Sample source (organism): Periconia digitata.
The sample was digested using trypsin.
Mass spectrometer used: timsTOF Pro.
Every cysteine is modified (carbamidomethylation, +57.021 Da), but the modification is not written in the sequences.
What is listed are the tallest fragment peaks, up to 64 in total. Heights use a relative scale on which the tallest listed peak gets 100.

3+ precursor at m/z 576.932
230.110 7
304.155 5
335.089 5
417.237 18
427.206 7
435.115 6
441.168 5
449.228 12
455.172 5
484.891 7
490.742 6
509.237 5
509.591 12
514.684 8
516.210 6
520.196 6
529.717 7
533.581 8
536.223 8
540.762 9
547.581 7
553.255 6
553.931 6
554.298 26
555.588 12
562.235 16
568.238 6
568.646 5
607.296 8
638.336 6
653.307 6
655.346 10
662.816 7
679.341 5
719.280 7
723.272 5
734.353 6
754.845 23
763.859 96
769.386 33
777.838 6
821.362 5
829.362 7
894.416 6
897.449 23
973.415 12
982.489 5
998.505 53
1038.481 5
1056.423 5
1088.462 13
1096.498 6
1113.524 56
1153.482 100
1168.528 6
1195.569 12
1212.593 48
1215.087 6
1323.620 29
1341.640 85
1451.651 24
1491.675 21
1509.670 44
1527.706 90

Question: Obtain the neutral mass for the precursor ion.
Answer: 1727.774 Da, obtained as 3 × (m/z − 1.00728).

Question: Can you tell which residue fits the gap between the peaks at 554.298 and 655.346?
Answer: The difference is 101.048, which corresponds to threonine (T), residue mass 101.048.

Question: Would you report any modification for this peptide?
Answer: Nope.

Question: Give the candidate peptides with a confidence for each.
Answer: AMGQEVDTQNTHIER
Match confidence: 0.99

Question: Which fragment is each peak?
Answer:
230.110,int TQ
304.155,y2
417.237,y3
449.228,y7++
490.742,y8-H2O++
553.255,y14+++
554.298,y4
638.336,y5-NH3
655.346,y5
662.816,y11-NH3++
754.845,y13-H2O++
763.859,y13++
769.386,y6
777.838,b14++
897.449,y7
998.505,y8
1056.423,b10-H2O
1096.498,y9-NH3
1113.524,y9
1195.569,y10-NH3
1212.593,y10
1323.620,y11-H2O
1341.640,y11
1451.651,y12-H2O
1509.670,y13-NH3